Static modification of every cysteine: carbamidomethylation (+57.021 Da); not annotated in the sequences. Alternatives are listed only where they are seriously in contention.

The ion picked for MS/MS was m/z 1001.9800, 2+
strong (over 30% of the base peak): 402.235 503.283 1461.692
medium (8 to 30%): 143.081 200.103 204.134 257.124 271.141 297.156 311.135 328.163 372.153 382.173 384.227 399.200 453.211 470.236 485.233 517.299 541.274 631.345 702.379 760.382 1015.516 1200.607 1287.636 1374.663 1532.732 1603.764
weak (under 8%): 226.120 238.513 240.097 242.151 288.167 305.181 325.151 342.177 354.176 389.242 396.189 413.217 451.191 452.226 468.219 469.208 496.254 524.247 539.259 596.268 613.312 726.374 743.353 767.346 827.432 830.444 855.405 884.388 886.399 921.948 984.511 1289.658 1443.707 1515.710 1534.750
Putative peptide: AAQQAASSSGQGQQAQTPTGK via the M+1 peak (90%)
Mods: none; Theoretical neutral mass: 2000.9512 Da; Source protein: Casein kinase I isoform alpha (CSNK1A1, P48729); Neutral mass: 2001.945 Da (M+1 peak); Order not shown by the fragments: G10-Q11, G12-Q13, G20-K21
Explained peaks: 143.081 = b2, 200.103 = int(AQ), 204.134 = y2, 257.124 = int(QQ), 271.141 = b3, 305.181 = y3, 328.163 = int(AQQ), 382.173 = b4-NH3, 384.227 = y4-H2O, 399.200 = b4, 402.235 = y4, 452.226 = b5-H2O, 453.211 = b5-NH3, 470.236 = b5, 503.283 = y5, 524.247 = b6-NH3, 541.274 = b6, 631.345 = y6, 702.379 = y7, 830.444 = y8, 1015.516 = y10, 1200.607 = y12, 1287.636 = y13, 1374.663 = y14, 1461.692 = y15, 1515.710 = y16-NH3, 1532.732 = y16, 1603.764 = y17

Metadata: Organism of origin: Homo sapiens. Conditions of this sample: material: erythroid cells differentiated from umbilical cord blood; fraction: SCX fraction 1; method: label-free, Q Exactive. Protein cleavage by trypsin. For these spectra the fragmentation method was HCD.